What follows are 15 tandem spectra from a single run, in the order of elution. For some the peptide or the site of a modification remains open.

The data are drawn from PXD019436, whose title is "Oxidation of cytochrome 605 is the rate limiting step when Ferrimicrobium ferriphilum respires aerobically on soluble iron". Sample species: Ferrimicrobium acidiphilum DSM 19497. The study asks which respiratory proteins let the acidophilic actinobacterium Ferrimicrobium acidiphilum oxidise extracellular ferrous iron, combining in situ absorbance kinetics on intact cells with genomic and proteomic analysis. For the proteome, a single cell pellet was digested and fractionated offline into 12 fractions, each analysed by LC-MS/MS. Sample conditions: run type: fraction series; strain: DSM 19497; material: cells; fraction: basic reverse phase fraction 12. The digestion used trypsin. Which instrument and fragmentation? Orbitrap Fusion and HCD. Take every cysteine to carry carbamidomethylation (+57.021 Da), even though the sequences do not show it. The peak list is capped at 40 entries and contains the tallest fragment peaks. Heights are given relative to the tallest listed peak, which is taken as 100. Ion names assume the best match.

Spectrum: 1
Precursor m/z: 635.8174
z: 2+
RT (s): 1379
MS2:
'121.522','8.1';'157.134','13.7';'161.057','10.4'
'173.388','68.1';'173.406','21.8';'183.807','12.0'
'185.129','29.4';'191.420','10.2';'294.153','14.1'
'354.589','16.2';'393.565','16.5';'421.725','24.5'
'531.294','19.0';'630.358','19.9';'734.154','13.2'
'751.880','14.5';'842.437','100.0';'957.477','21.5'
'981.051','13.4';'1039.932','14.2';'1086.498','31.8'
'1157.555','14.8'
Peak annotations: y4 at 531.294, y5 +V at 630.358, y7 +PD at 842.437, y7++ at 421.725, y8 +D at 957.477, y9 +E at 1086.498, y10 +A at 1157.555, b2 +IA at 185.129, a2 at 157.134
Likeliest peptide: IAEDPDVNQ[+0.9840]IR
Probability: 50%
Also possible: IAEDPDVN[+0.9840]QIR (confidence 45%)
Neutral mass: 1269.620 Da

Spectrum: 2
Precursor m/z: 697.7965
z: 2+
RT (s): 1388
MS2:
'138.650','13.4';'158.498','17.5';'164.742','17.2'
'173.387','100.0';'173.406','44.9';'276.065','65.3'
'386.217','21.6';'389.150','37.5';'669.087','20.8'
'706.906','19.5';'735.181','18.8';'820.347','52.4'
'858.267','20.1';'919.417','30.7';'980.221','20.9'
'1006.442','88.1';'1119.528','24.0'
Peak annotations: y8 at 820.347, y9 +V at 919.417, y10 +S at 1006.442, y11 +I at 1119.528, b2 +CD at 276.065, b3 +I at 389.150
Likeliest peptide: CDISVDDDGSVGR
Probability: 90%
Chemical formula: C53H87N17O25S
Neutral mass: 1393.578 Da

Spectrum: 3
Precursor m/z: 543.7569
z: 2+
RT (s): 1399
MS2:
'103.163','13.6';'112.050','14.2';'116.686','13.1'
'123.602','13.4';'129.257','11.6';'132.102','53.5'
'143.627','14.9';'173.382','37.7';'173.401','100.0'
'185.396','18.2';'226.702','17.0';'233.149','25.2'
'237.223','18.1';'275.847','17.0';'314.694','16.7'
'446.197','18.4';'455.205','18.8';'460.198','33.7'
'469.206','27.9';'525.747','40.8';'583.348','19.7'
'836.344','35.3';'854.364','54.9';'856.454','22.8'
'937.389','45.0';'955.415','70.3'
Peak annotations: y1 +L at 132.102, y2 +T at 233.149, y8 at 856.454, b8 at 854.364, b9 +T at 955.415, b8-H2O at 836.344, b9-H2O at 937.389, b9-H2O++ at 469.206
Likeliest peptide: DDGPRPDTTL
Probability: 70%
Neutral mass: 1085.499 Da

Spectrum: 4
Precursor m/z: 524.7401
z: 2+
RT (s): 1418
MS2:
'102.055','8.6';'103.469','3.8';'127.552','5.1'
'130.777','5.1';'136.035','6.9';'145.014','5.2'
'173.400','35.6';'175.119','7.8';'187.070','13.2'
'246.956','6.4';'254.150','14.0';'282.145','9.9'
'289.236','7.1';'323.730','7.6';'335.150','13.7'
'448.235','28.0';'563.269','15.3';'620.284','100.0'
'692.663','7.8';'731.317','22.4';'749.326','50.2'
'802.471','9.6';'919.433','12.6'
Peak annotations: y1 +R at 175.119, y2 +C at 335.150, y3 +L at 448.235, y5 +GN[+0.9840] at 620.284, y6 +E at 749.326, y8 +GL at 919.433, b2 +EG at 187.070, y6-H2O at 731.317, b3-H2O at 282.145, a1 at 102.055
Likeliest peptide: EGLEGN[+0.9840]LCR
Probability: 98%
Chemical formula: C41H69N13O17S
Neutral mass: 1047.466 Da

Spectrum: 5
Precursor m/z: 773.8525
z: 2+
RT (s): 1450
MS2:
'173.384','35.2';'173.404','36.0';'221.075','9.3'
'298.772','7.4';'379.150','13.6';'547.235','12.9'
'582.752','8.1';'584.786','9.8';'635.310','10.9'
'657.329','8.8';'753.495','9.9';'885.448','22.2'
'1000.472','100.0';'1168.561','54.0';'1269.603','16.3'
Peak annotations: y2 +DS at 221.075, y4 +TG at 379.150, y6 +PA at 547.235, b6 at 657.329, b8 +VE at 885.448, b9 +D at 1000.472, b11 +PA at 1168.561, b11++ at 584.786, b12 +T at 1269.603, b12++ at 635.310
Likeliest peptide: SGNELRVEDPATGDS
Probability: 90%
Chemical formula: C61H99N19O28
Neutral mass: 1545.690 Da

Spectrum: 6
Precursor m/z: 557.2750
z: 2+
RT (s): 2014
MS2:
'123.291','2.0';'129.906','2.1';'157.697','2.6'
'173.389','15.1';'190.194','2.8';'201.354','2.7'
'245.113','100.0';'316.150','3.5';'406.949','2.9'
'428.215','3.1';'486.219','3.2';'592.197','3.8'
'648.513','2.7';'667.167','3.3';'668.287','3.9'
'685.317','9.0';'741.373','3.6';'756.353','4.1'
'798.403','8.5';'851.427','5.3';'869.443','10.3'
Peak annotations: y2 +PE at 245.113, y3 +A at 316.150, b7 at 685.317, b8 +L at 798.403, b9 +A at 869.443, b7-NH3 at 668.287, b9-H2O at 851.427
Likeliest peptide: QALEGGELAPE
Probability: 80%
Neutral mass: 1112.535 Da

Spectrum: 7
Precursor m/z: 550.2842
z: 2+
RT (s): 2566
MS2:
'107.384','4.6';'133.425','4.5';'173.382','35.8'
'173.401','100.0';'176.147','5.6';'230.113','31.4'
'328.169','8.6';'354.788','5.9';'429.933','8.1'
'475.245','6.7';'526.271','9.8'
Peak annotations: y2 +PN at 230.113, y6 at 526.271, b4 at 475.245, internal PMV at 328.169
Likeliest peptide: VFPMVPAGAPN
Probability: 80%
Neutral mass: 1098.554 Da

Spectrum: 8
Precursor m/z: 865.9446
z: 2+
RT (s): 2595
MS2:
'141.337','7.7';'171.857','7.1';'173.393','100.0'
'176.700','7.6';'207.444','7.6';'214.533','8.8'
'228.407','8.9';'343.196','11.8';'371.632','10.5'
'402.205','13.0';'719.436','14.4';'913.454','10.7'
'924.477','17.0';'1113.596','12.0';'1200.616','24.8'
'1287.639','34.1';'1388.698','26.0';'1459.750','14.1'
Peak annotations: y7 at 719.436, y11 at 1113.596, y12 +S at 1200.616, y13 +S at 1287.639, y14 +T at 1388.698, y15 +A at 1459.750, b4 at 343.196
Likeliest peptide: ATVATSSSSGYGTILTSK
Probability: 90%
Chemical formula: C73H123N19O29
Neutral mass: 1729.875 Da

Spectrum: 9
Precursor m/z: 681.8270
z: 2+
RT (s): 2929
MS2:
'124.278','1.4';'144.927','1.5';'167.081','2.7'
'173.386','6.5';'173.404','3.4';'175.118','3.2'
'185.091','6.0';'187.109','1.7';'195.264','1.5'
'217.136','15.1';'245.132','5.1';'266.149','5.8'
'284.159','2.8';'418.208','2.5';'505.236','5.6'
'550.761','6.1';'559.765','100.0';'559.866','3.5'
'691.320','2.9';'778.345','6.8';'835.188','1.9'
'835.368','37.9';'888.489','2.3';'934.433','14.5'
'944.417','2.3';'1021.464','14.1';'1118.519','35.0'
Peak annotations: y1 +R at 175.118, y4 +AGD at 418.208, y5 +S at 505.236, y6 +W at 691.320, y7 +S at 778.345, y8 +G at 835.368, y9 +V at 934.433, y10 +S at 1021.464, y11 +P at 1118.519, y11++ at 559.765, b2 +ML at 245.132, y11-H2O++ at 550.761, a2 at 217.136, internal PS-H2O at 167.081, internal PS at 185.091, internal SV at 187.109, internal PSV-H2O at 266.149, internal PSV at 284.159
Likeliest peptide: MLPSVGSWSAGDR
Probability: 99%
Chemical formula: C58H91N17O19S
Neutral mass: 1361.639 Da

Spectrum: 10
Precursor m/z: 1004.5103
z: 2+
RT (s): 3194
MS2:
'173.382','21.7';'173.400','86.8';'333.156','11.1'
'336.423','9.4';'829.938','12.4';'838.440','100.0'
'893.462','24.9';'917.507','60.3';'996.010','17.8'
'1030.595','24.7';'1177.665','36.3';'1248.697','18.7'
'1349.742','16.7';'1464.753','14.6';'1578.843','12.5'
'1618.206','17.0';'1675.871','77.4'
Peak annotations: y9 at 917.507, y10 +L at 1030.595, y11 +F at 1177.665, y12 +A at 1248.697, y13 +T at 1349.742, y14 +D at 1464.753, y16 +PN at 1675.871, y16++ at 838.440, b3 +GFQ at 333.156, y16-NH3++ at 829.938, y17-H2O++ at 893.462, precursor-NH3++ at 996.010
Likeliest peptide: GFQPNDTAFLGQLQSSGIK
Probability: 90%
Chemical formula: C89H138N24O29
Neutral mass: 2007.006 Da

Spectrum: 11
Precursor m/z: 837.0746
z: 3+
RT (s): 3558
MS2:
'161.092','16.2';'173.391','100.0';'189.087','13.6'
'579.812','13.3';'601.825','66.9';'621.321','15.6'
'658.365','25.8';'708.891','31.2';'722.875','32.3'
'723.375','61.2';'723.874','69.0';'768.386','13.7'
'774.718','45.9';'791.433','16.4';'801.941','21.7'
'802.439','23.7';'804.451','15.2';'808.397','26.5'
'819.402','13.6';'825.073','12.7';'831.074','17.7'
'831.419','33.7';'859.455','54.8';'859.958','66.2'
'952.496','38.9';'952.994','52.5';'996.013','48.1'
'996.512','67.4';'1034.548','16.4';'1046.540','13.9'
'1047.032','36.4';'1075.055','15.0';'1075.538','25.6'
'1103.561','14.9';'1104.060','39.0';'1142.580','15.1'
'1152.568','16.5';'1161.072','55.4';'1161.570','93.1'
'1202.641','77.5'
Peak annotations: y5 at 621.321, y7 +GL at 791.433, y11 at 1202.641, y11++ at 601.825, y12++ +L at 658.365, y13++ +T at 708.891, y15++ +SV at 801.941, y16++ +D at 859.455, y17++ +W at 952.496, y18++ +S at 996.013, y19++ +T at 1046.540, y20++ +G at 1075.055, y21++ +G at 1103.561, y22++ +N[+0.9840] at 1161.072, b2 +ST at 189.087, y22-NH3++ at 1152.568, a2 at 161.092, precursor-H2O+++ at 831.074, y15++ iso1 at 802.439, y16++ iso1 at 859.958, y17++ iso1 at 952.994, y18++ iso1 at 996.512, y22++ iso1 at 1161.570
Likeliest peptide: STN[+0.9840]GGTSWDSVTLPSNLGLHAHTR
Probability: 90%
Chemical formula: C106H165N33O38
Neutral mass: 2508.202 Da

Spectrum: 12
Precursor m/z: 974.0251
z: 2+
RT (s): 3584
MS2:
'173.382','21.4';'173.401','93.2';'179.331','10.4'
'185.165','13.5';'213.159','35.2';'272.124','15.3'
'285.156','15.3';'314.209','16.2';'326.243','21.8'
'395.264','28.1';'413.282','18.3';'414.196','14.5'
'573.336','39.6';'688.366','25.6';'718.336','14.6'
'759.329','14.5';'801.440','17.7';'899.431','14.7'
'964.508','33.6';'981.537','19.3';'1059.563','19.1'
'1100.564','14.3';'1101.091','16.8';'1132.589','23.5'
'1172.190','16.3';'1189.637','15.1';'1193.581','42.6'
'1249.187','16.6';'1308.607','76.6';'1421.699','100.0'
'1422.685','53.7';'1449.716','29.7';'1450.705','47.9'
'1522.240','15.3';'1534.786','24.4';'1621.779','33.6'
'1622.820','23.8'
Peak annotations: y5 at 573.336, y6 +N[+0.9840] at 688.366, y7 +L at 801.440, y8 +Y at 964.508, y10 +ND at 1193.581, y11 +D at 1308.607, y12 +L at 1421.699, y13 +I at 1534.786, y14 +S at 1621.779, b2 +LV at 213.159, b3 +L at 326.243, b4 +S at 413.282, b4-H2O at 395.264, a2 at 185.165, internal LSI at 314.209
Likeliest peptide: LVLSILDNDYLN[+0.9840]GEVIR
Probability: 99%
Chemical formula: C87H143N21O29
Neutral mass: 1946.036 Da

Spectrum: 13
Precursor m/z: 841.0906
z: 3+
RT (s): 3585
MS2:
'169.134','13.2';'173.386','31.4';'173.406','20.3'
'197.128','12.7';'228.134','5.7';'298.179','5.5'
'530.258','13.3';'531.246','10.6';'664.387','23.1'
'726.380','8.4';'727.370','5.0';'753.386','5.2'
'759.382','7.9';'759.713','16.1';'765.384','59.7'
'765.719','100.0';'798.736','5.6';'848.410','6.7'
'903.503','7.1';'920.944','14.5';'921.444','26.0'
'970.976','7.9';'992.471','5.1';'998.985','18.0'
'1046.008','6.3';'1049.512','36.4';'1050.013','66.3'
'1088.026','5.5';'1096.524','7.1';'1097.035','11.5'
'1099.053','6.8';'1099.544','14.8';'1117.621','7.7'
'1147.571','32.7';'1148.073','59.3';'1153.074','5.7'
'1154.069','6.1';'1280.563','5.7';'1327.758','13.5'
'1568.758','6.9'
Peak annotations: y5 at 530.258, y7 +PV at 726.380, y9 +HQ[+0.9840] at 992.471, y17++ at 920.944, y19++ +GV at 998.985, y20++ +T at 1049.512, y21++ +V at 1099.053, y22++ +P at 1147.571, y22+++ at 765.384, b3 +AGV at 228.134, y22+++ iso1 at 765.719, y17++ iso1 at 921.444, y20++ iso1 at 1050.013, y22++ iso1 at 1148.073
Likeliest peptide: AGVPVTGVFTSLLGDDHQ[+0.9840]PVPNDGK
Probability: 80%
Neutral mass: 2520.250 Da

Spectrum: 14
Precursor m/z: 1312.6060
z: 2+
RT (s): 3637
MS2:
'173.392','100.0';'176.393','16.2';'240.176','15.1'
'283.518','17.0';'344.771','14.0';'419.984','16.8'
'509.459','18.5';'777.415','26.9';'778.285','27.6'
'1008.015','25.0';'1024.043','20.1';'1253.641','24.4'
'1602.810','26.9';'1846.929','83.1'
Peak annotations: y7 at 777.415, y11 at 1253.641, y14 +TTF at 1602.810, y16 +PF at 1846.929, y18++ +PA at 1008.015, b7 at 778.285
Likeliest peptide: DDYTDPAPFTTFTFLDATTELSR
Probability: 60%
Neutral mass: 2623.197 Da

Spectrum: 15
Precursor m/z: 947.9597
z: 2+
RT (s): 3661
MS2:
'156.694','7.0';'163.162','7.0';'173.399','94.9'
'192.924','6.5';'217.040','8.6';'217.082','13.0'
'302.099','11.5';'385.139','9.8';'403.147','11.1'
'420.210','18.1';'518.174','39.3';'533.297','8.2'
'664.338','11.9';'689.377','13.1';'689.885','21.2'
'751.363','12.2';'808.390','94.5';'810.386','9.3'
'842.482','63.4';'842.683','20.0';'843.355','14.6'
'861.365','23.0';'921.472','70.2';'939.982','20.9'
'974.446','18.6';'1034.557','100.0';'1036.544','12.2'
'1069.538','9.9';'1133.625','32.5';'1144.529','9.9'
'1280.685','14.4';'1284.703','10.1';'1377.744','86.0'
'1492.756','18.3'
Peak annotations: y4 at 420.210, y5 +I at 533.297, y6 +M at 664.338, y7 +S at 751.363, y8 +G at 808.390, y9 +L at 921.472, y10 +L at 1034.557, y11 +V at 1133.625, y12 +F at 1280.685, y13 +P at 1377.744, y13++ at 689.377, b2 +TD at 217.082, b4 +GE at 403.147, b5 +D at 518.174, b8 +PFV at 861.365, b9 +L at 974.446, b4-H2O at 385.139, b8-H2O at 843.355, internal DGE at 302.099
Likeliest peptide: TDGEDPFVLLGSMISDAK
Probability: 99%
Chemical formula: C82H131N19O30S
Neutral mass: 1893.905 Da